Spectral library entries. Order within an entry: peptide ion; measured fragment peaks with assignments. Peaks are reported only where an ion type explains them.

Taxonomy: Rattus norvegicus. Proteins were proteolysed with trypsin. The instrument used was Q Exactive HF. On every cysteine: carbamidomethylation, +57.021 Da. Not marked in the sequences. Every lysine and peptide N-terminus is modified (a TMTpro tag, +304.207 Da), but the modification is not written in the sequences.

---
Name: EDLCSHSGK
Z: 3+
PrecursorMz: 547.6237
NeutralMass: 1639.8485
msms:
- [110.07, 100, "imm(H)"]
- [197.10, 7, "internal SH-CO"]
- [225.10, 8, "internal SH"]
- [305.21, 15, "intact tag"]
- [434.26, 9, "b1"]
- [451.32, 16, "y1"]
- [508.34, 27, "y2"]
- [549.28, 41, "b2"]
- [595.37, 57, "y3"]
- [662.37, 22, "b3"]
- [714.42, 7, "y4-H2O"]
- [732.43, 19, "y4"]
- [794.40, 9, "a4"]
- [819.47, 9, "y5"]
- [822.40, 26, "b4"]
- [881.44, 8, "a5"]
- [891.42, 14, "b5-H2O"]
- [909.43, 26, "b5"]
Assignment confidence: near certain, 99%

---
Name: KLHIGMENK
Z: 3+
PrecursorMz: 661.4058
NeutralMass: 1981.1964
msms:
- [110.07, 18, "imm(H)"]
- [305.21, 29, "intact tag"]
- [451.32, 26, "y1"]
- [565.36, 20, "y2"]
- [694.41, 18, "y3"]
- [737.52, 30, "b1"]
- [825.45, 15, "y4"]
- [850.60, 27, "b2"]
- [882.47, 83, "y5"]
- [959.66, 35, "a3"]
- [987.66, 100, "b3"]
- [995.55, 40, "y6"]
- [1072.75, 18, "a4"]
- [1100.74, 24, "b4"]
- [1132.61, 25, "y7"]
- [1157.77, 28, "b5"]
- [1245.70, 15, "y8"]
- [1288.81, 12, "b6"]
- [1417.85, 20, "b7"]
- [1531.88, 22, "b8"]
Assignment confidence: near certain, 99%

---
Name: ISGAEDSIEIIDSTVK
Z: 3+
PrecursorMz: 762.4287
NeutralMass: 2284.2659
msms:
- [215.14, 5, "internal IE-CO"]
- [229.12, 4, "internal ID"]
- [243.13, 10, "internal IE"]
- [305.21, 8, "intact tag"]
- [418.30, 17, "b1"]
- [451.32, 80, "y1"]
- [505.33, 6, "b2"]
- [550.39, 43, "y2"]
- [562.35, 9, "b3"]
- [633.39, 34, "b4"]
- [651.44, 19, "y3"]
- [738.47, 27, "y4"]
- [835.48, 5, "y5-H2O"]
- [853.49, 39, "y5"]
- [859.45, 7, "b6-H2O"]
- [877.46, 42, "b6"]
- [936.49, 7, "a7"]
- [946.48, 89, "b7-H2O"]
- [948.57, 3, "y6-H2O"]
- [964.49, 100, "b7"]
- [966.58, 16, "y6"]
- [1049.58, 7, "a8"]
- [1059.56, 40, "b8-H2O"]
- [1077.57, 28, "b8"]
- [1079.66, 4, "y7"]
- [1188.61, 6, "b9-H2O"]
- [1206.62, 80, "b9"]
- [1319.70, 11, "b10"]
Assignment confidence: very likely, 85%
Other candidates: ISGAEDSLEIIDSTVK (long shot, 15%)

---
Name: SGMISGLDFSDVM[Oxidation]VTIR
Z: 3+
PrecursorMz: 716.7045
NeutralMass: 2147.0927
msms:
- [120.08, 60, "imm(F)"]
- [175.12, 29, "y1"]
- [235.11, 11, "internal FS"]
- [305.21, 8, "intact tag"]
- [373.17, 13, "internal SGLD"]
- [389.25, 11, "y3"]
- [449.27, 20, "b2"]
- [488.32, 10, "y4"]
- [552.31, 17, "a3"]
- [571.36, 13, "y5-CH4SO"]
- [580.31, 100, "b3"]
- [635.35, 26, "y5"]
- [665.40, 10, "a4"]
- [670.42, 25, "y6-CH4SO"]
- [693.39, 54, "b4"]
- [734.42, 15, "y6"]
- [762.41, 17, "b5-H2O"]
- [780.42, 30, "b5"]
- [785.45, 29, "y7-CH4SO"]
- [819.43, 11, "b6-H2O"]
- [837.44, 63, "b6"]
- [872.48, 18, "y8-CH4SO"]
- [936.48, 9, "y8"]
- [1065.56, 31, "b8"]
Assignment confidence: near certain, 99%

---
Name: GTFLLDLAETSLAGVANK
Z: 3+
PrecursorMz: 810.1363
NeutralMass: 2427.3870
msms:
- [201.09, 5, "internal AE"]
- [201.12, 2, "internal SL"]
- [229.12, 5, "internal LD"]
- [305.21, 5, "intact tag"]
- [342.20, 5, "internal LLD"]
- [451.32, 16, "y1"]
- [463.28, 2, "b2"]
- [565.36, 22, "y2"]
- [610.35, 16, "b3"]
- [619.37, 2, "y3-NH3"]
- [636.40, 36, "y3"]
- [723.44, 42, "b4"]
- [735.47, 8, "y4"]
- [775.46, 3, "y5-NH3"]
- [792.49, 35, "y5"]
- [836.52, 37, "b5"]
- [863.53, 19, "y6"]
- [951.55, 100, "b6"]
- [976.61, 4, "y7"]
- [1064.63, 55, "b7"]
- [1135.67, 50, "b8"]
- [1264.71, 17, "b9"]
- [1347.75, 5, "b10-H2O"]
- [1365.76, 7, "b10"]
- [1434.78, 11, "b11-H2O"]
Assignment confidence: near certain, 99%

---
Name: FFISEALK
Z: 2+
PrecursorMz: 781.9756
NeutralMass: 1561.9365
msms:
- [120.08, 9, "imm(F)"]
- [305.21, 17, "intact tag"]
- [424.29, 11, "a1"]
- [451.32, 34, "y1"]
- [452.28, 32, "b1"]
- [564.40, 16, "y2"]
- [571.36, 6, "a2"]
- [599.35, 31, "b2"]
- [635.44, 18, "y3"]
- [684.44, 7, "a3"]
- [712.44, 25, "b3"]
- [764.48, 8, "y4"]
- [799.47, 12, "b4"]
- [851.52, 31, "y5"]
- [928.51, 26, "b5"]
- [964.60, 13, "y6"]
- [999.55, 33, "b6"]
- [1112.63, 18, "b7"]
- [1562.94, 100, "parent"]
Assignment confidence: near certain, 99%